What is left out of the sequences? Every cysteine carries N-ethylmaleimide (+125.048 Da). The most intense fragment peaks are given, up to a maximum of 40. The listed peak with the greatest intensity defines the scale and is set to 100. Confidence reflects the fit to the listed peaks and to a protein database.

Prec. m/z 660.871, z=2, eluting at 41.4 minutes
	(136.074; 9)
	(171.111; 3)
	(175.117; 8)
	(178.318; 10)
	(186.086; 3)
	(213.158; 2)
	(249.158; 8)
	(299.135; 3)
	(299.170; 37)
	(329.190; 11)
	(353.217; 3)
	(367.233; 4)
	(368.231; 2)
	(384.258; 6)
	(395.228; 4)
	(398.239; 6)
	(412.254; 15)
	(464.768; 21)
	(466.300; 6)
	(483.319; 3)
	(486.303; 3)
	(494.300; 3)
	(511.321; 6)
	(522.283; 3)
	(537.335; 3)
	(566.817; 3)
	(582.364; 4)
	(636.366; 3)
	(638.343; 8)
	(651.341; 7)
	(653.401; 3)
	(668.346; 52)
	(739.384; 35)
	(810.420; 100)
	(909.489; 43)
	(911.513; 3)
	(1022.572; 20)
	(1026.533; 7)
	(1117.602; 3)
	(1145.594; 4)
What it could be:
1. LGQLVAAPNQPGR	0.99
PTMs: none | Formula: C57H97N19O17 | Matched intensity: 76% | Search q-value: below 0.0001 | Organism: Rhodotorula toruloides | Measured neutral mass: 1319.727 Da | Peptide ends: one end was not made by the enzyme | Residues the ladder does not order: L1-G2, P8-Q10, P11-G12
Labelled peaks: 171.111 (b2), 175.117 (y1), 186.086 (internal GQ), 213.158 (internal LV), 299.170 (b3), 329.190 (y3), 384.258 (a4), 395.228 (b4-NH3), 398.239 (internal GQLV), 412.254 (b4), 494.300 (b5-NH3), 511.321 (b5), 582.364 (b6), 636.366 (b7-NH3), 653.401 (b7), 668.346 (y6), 739.384 (y7), 810.420 (y8), 909.489 (y9), 1022.572 (y10)

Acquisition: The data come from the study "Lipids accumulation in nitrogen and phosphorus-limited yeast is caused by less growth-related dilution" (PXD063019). Species in the dataset: Yarrowia lipolytica and Rhodotorula toruloides. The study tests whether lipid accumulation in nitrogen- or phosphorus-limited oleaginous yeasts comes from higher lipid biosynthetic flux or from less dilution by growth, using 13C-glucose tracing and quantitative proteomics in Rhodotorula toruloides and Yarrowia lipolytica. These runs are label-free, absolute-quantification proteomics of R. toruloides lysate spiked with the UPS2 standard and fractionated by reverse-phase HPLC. Protein cleavage by trypsin. Peptides were fragmented with HCD.